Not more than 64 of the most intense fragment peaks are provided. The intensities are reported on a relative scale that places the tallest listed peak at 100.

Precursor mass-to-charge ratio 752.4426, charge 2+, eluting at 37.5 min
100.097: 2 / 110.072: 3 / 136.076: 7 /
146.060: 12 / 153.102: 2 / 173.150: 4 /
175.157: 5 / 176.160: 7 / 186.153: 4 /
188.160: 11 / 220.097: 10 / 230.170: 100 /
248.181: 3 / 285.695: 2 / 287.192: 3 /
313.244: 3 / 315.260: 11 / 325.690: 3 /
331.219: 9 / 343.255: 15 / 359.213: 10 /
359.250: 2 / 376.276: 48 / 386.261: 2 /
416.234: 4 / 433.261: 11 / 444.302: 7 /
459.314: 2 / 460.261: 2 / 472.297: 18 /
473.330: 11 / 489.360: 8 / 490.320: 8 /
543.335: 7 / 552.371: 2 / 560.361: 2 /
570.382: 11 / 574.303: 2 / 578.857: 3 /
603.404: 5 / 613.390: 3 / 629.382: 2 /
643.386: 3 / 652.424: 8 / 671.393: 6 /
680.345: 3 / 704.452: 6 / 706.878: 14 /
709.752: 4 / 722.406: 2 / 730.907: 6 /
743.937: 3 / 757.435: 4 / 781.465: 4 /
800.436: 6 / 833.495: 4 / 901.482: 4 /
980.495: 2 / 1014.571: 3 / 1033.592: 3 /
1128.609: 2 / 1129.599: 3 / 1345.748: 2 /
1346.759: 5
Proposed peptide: (tmt)-LEAQETLNK(tmt) - secure, 99%
Modified residues: a TMT 6/10/11-plex tag on the N-terminus and a TMT 6/10/11-plex tag on K9 | Elemental formula: C60[13C]8H116N14[15N]2O21 | Calculated monoisotopic mass: 1502.8710 Da | Bonds covered: 8 of 8 | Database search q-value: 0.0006 | Residues whose order the peaks leave open: none
Fragment assignments: 230.170: intact tag | 376.276: y1 | 472.297: b2 | 343.255: b1 | 315.260: a1 | 490.320: y2 | 543.335: b3 | 444.302: a2 | 671.393: b4 | 800.436: b5 | 704.452: y4 | 603.404: y3 | 833.495: y5 | 901.482: b6 | 1014.571: b7 | 743.937: p-NH3++ | 359.250: y1-NH3 | 1128.609: b8

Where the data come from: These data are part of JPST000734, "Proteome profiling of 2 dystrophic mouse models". This sample is of Mus musculus origin. Sample conditions: strain: C57BL/6 background; material: tibialis anterior muscle; health: mixed: healthy and Duchenne muscular dystrophy models; time: 16 weeks of age; multiplexed genotypes: wild type, mdx, mdx52 (3 mice each); fraction: IEF fraction 48. The proteins were cleaved with trypsin. Tandem mass spectra were obtained on Q Exactive by means of HCD fragmentation.